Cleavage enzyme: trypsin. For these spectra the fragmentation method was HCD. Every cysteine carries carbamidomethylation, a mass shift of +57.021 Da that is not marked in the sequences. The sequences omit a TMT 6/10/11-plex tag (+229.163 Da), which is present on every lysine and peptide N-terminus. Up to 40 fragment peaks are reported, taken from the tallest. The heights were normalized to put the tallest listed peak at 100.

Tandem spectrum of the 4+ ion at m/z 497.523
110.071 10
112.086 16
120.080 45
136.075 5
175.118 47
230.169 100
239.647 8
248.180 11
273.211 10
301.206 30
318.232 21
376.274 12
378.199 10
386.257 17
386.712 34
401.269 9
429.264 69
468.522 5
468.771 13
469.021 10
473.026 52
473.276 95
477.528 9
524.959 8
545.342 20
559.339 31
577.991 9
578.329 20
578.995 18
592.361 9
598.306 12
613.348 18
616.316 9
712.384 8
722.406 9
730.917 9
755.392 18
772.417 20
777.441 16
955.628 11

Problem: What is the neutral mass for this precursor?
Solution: 1986.063 Da, which is the difference m/z − 1.00728 multiplied by 4.

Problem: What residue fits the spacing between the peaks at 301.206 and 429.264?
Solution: That is a gap of 128.058, so it matches glutamine (Q) (residue mass 128.059).

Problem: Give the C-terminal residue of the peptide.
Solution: The residue is arginine (R).

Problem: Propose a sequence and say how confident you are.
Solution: AQPSFKPQS(+79.97)FRR [99%]

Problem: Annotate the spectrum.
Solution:
- 112.086: R-NH3 immonium
- 120.080: F immonium
- 175.118: y1
- 230.169: whole tag
- 239.647: y3^2
- 273.211: a1
- 301.206: b1
- 386.712: y6-H3PO4^2
- 401.269: a2
- 429.264: b2
- 473.026: precursor-H3PO4^4
- 473.276: precursor-H3PO4^4 iso1
- 559.339: b6^2
- 592.361: int SFK
- 613.348: b4
- 730.917: y10-H3PO4^2
- 755.392: b9^2
- 772.417: y6-H3PO4

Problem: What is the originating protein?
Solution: Phosphodiesterase (CHLRE_02g143350v5, A0A2K3E413), residues 7 to 18.